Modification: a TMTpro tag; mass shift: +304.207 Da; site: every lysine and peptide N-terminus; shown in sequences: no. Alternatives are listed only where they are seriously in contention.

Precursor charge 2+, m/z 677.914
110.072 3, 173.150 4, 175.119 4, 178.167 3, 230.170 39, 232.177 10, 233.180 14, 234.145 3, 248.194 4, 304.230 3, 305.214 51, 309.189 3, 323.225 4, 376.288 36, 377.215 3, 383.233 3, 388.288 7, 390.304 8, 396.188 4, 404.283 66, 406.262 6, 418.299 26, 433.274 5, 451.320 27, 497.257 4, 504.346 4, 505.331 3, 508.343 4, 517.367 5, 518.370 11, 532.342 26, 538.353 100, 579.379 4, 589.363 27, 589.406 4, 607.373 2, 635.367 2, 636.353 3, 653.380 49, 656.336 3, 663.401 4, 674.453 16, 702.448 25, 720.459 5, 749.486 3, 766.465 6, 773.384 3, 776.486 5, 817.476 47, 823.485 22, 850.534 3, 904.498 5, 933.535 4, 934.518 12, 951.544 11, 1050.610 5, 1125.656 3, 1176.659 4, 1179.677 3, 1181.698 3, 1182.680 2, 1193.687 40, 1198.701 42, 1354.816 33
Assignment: VQGLN[+0.9840]SK - almost certain, 99%
Monoisotopic mass: 1353.8113 Da
Matched intensity: 64%
Neutral mass: 1353.813 Da
Peak identities: 305.214 is whole tag, 376.288 is a1+, 404.283 is b1+, 451.320 is y1+, 504.346 is a2+, 532.342 is b2+, 538.353 is y2+, 589.363 is b3+, 635.367 is y3-H2O+, 636.353 is y3-NH3+, 653.380 is y3+, 674.453 is a4+, 702.448 is b4+, 766.465 is y4+, 817.476 is b5+, 823.485 is y5+, 933.535 is y6-H2O+, 934.518 is y6-NH3+, 951.544 is y6+, 1354.816 is precursor+

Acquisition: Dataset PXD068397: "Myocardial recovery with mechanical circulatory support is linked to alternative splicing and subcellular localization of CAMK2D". Sample origin: Homo sapiens. Digested with trypsin. MS used: Q Exactive HF-X. Multiply charged fragments may be listed at their singly charged m/z, since the data were charge-deconvoluted.